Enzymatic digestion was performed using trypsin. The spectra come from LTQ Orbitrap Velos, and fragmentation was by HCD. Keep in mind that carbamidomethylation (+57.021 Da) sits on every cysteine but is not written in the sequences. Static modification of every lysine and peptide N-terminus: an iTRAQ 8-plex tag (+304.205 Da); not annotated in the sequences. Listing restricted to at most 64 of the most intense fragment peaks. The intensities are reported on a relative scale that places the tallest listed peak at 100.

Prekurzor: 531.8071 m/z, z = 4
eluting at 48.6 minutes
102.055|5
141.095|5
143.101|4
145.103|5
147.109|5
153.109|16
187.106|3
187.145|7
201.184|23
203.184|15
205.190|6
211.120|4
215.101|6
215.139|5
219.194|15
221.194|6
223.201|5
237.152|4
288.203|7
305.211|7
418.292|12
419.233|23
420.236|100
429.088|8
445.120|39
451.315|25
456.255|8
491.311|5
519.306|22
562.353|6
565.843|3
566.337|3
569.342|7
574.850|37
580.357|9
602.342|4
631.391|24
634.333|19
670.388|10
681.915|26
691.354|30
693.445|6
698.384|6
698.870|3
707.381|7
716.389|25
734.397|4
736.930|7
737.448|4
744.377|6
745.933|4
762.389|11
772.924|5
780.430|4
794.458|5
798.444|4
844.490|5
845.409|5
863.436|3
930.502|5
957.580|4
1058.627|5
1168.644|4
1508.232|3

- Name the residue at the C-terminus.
  K, that is, lysine.

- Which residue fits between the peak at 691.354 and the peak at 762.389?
  The two peaks differ by 71.035; this matches alanine (A), residue mass 71.037.

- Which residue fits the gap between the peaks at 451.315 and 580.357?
  Gap: 129.042 | Match: glutamate (E) | Residue mass: 129.043

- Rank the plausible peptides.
    DVDGATLARLDLEK (confident)

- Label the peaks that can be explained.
  102.055 imm. E, 187.106 VD-CO internal, 187.145 TL-CO internal, 215.101 VD internal, 215.139 TL internal, 305.211 whole tag, 420.236 b1, 451.315 y1, 456.255 ARLD internal, 491.311 a2, 519.306 b2, 562.353 y2-H2O, 565.843 y7-H2O^2+, 566.337 y7-NH3^2+, 574.850 y7^2+, 580.357 y2, 602.342 b9^2+, 631.391 y8^2+, 634.333 b3, 681.915 y9^2+, 691.354 b4, 693.445 y3, 707.381 b11-H2O^2+, 716.389 b11^2+, 734.397 a5, 736.930 y11-H2O^2+, 744.377 b5-H2O, 745.933 y11^2+, 762.389 b5, 772.924 b12^2+, 794.458 y12-H2O^2+, 863.436 b6

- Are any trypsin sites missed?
  1 found, after R9.

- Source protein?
  Alpha-internexin (Ina, P23565, Rattus norvegicus), residues 202 to 215.

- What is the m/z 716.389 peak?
  mz=716.389; ion=b11^2+; description=the first 11 residues (DVDGATLARLD), charge 2+